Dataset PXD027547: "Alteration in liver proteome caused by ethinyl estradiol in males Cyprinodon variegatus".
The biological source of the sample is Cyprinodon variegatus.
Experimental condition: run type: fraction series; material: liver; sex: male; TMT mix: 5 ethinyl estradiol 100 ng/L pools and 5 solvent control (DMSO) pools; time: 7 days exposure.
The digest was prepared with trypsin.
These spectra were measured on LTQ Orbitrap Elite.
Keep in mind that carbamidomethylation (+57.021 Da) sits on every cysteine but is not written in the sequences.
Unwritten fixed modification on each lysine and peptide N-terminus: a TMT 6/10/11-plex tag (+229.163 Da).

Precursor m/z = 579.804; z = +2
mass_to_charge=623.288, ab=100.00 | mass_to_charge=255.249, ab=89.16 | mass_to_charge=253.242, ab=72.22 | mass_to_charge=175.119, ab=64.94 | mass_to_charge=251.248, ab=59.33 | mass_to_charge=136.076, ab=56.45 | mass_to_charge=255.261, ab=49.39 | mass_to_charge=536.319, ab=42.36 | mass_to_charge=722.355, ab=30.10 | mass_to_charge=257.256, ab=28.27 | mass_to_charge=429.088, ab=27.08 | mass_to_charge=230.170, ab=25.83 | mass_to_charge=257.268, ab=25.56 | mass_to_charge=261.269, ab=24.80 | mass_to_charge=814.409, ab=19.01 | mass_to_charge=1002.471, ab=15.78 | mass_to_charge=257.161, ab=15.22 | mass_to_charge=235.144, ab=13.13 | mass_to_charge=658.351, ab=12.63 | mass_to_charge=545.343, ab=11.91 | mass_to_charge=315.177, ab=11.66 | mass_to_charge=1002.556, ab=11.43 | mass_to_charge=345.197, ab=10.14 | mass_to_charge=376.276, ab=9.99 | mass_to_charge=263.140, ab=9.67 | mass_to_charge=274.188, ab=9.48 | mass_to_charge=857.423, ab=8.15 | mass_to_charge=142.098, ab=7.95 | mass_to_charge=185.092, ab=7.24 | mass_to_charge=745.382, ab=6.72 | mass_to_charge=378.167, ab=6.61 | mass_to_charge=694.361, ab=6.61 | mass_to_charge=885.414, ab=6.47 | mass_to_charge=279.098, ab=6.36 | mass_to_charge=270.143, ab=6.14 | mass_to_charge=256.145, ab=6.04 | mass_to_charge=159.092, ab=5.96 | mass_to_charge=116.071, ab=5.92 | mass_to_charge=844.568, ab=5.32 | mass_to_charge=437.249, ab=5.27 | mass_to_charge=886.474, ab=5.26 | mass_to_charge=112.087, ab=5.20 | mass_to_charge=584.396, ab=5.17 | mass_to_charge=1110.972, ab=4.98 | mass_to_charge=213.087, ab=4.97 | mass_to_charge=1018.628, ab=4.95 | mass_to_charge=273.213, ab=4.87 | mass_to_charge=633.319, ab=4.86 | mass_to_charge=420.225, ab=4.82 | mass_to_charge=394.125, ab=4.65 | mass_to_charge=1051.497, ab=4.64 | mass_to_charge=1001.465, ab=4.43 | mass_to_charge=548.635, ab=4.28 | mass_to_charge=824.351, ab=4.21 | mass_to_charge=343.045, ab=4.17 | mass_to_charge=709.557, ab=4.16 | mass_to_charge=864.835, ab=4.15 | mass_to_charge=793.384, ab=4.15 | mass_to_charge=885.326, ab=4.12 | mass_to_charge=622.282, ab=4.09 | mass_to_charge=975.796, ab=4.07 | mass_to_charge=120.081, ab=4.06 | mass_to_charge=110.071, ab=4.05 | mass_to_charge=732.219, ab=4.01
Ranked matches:
1) DYDVYVR [0.95]
Mods: only the fixed ones | Chemical formula: C50[13C]4H80N11[15N]O16 | Intensity explained: 40% | Bond coverage: 5 of 6 | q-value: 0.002 | Taxon: Cyprinodon variegatus
Peak labels: b3 (623.288), y1 (175.119), immonium Y (136.076), y4 (536.319), b4 (722.355), whole tag (230.170), y6 (814.409), y2-NH3 (257.161), b1 (345.197), y2 (274.188), a5 (857.423), internal YDV (378.167), a4 (694.361), b5 (885.414), y3 (437.249), immonium R-NH3 (112.087), y3-NH3 (420.225)